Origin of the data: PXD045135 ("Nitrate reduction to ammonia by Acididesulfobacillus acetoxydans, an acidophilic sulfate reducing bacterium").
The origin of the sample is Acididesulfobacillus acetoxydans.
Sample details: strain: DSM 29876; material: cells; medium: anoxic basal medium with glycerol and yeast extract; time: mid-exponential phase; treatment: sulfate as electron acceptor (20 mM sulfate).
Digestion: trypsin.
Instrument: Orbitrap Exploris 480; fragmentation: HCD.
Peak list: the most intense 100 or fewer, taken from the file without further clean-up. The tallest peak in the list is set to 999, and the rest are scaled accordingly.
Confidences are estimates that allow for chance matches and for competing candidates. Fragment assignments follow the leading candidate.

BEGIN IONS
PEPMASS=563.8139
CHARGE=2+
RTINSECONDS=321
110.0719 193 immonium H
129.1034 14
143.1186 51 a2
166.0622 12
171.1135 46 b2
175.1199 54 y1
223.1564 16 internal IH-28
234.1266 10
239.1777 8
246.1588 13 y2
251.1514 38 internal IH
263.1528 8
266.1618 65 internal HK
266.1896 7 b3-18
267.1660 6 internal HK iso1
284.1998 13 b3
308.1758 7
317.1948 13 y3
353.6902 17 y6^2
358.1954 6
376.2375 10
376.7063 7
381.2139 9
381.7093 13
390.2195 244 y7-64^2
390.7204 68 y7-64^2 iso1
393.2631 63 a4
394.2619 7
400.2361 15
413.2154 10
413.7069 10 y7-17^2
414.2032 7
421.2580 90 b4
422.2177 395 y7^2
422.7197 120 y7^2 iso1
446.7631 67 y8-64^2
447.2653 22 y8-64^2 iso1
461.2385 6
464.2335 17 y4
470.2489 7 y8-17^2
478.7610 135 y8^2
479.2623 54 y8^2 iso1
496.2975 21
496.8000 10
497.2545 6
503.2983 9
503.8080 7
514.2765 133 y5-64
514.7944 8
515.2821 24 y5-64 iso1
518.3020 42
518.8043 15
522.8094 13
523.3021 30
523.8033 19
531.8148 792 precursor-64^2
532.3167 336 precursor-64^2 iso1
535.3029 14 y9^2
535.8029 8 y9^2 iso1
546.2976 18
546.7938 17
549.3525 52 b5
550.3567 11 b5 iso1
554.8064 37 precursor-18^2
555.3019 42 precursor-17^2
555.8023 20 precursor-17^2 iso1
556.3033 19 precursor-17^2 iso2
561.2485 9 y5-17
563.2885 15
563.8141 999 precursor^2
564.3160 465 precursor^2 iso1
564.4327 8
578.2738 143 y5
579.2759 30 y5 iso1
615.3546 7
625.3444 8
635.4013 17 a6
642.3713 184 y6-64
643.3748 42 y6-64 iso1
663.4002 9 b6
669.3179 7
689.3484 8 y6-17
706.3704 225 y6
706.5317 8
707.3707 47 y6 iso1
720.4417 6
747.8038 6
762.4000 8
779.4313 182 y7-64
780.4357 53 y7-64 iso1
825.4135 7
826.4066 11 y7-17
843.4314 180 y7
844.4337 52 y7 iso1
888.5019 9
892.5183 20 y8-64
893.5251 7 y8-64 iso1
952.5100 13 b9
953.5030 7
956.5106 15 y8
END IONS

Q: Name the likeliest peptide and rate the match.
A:
  GLIHKNM[Oxidation]AAR: confident

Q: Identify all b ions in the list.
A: b2, b3, b4, b5, b6 and b9.

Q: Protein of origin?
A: Small ribosomal subunit protein bS20 (rpsT, A0A8S0W616), residues 64 to 73.

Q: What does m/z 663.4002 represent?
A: m/z 663.4002 is b6: the first 6 residues (GLIHKN), charge 1+.